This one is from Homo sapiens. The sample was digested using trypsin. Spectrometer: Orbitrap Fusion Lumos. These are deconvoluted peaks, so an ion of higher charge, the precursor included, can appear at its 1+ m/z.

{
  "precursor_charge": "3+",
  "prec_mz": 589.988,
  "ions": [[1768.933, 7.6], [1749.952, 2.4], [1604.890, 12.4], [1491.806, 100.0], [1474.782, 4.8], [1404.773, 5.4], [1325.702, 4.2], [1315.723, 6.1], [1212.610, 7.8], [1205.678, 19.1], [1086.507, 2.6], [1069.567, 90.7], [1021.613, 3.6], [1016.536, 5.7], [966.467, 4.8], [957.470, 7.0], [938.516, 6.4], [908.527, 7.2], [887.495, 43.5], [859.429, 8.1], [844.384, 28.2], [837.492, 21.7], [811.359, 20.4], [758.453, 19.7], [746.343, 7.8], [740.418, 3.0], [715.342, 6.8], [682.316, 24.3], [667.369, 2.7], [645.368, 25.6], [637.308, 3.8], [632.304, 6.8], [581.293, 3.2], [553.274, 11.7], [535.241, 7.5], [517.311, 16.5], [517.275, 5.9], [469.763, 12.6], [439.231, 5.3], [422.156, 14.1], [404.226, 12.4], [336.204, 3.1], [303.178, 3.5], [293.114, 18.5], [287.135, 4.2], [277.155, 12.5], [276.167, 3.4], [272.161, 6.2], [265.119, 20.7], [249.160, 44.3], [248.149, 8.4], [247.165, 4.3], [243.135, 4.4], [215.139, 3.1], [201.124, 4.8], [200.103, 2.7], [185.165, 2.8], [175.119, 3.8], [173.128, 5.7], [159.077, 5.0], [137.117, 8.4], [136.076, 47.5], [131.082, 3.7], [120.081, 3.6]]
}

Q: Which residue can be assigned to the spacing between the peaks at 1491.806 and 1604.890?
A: The gap comes to 113.084. The residue that fits is leucine or isoleucine (L/I), residue mass 113.084.

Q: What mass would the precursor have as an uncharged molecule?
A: 1766.942 Da, i.e. (m/z − 1.00728) × 3.

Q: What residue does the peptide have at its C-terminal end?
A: Arginine [R].

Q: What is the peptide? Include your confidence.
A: YLSAQK(+8.01)PLLNDGQFR(+10.01)
Confidence: almost certain, 99%

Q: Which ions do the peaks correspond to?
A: y4 = 517.275; y5 = 632.304; y6 = 746.343; y7 = 859.429; y9 = 1069.567; y10 = 1205.678; y11++ = 667.369; y12 = 1404.773; y13 = 1491.806; y14 = 1604.890; b2 = 277.155; y11-H2O = 1315.723; y13-NH3 = 1474.782; a2 = 249.160; internal SA-CO = 131.082; internal SA = 159.077; internal LS-CO = 173.128; internal AQ = 200.103; internal LS = 201.124; internal LSA = 272.161; internal SAQ = 287.135; immonium F = 120.081; immonium Y = 136.076

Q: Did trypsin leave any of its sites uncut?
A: Missed sites: 0.

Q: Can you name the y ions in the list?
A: y4, y5, y6, y7, y9, y10, y11, y12, y13 and y14.

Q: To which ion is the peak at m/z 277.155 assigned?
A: That's b2 at m/z 277.155, in other words the first 2 residues (YL), charge 1+.

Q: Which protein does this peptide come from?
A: Carnitine O-palmitoyltransferase 2, mitochondrial (CPT2, P23786), residues 64 to 78.